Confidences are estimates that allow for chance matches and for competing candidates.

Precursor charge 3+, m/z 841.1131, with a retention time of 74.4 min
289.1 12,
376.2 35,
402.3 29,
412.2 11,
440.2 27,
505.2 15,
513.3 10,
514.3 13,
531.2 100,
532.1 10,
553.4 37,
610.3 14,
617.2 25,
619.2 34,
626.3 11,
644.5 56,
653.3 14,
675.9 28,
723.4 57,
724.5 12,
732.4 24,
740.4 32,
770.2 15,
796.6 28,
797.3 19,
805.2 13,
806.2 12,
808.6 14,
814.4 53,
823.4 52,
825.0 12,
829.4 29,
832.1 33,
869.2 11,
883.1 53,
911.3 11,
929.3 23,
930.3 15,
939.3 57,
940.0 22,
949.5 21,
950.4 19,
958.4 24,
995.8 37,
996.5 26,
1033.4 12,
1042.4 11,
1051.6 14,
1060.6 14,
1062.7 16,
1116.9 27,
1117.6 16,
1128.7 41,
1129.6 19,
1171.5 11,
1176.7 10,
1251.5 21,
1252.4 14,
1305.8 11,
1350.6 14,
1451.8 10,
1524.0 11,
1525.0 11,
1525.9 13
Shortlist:
1. (tmt)-FESEDLTSIVELDGLLEINR: 99%
Formula: C108[13C]4H182N25[15N]O39
Calculated monoisotopic mass: 2520.3162 Da
Mass error: +0.5 ppm
Bonds covered: 10 of 19
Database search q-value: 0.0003
Protein's organism: Homo sapiens
Fragment assignments: [(289.1, "y2"), (402.3, "y3"), (513.3, "y4-H2O"), (514.3, "y4-NH3"), (531.2, "y4"), (532.1, "y4 M+1"), (626.3, "y5-H2O or b9 2+"), (644.5, "y5"), (675.9, "b10 2+"), (740.4, "b11 2+"), (797.3, "y7-NH3 or b12 2+"), (814.4, "y7"), (883.1, "b14 2+"), (929.3, "y8"), (930.3, "y8 M+1"), (939.3, "b15 2+"), (995.8, "b16 2+"), (1033.4, "b7-H2O"), (1042.4, "y9"), (1051.6, "b7 or b17-H2O 2+"), (1060.6, "b17 2+"), (1116.9, "b18 2+"), (1171.5, "y10"), (1251.5, "b9"), (1252.4, "b9 M+1"), (1350.6, "b10")]

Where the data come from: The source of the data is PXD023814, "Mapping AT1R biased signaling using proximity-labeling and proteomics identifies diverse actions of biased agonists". Species of origin: Homo sapiens. enzyme=trypsin. These are CID spectra. MS2 resolution: low (0.5 m/z tolerance).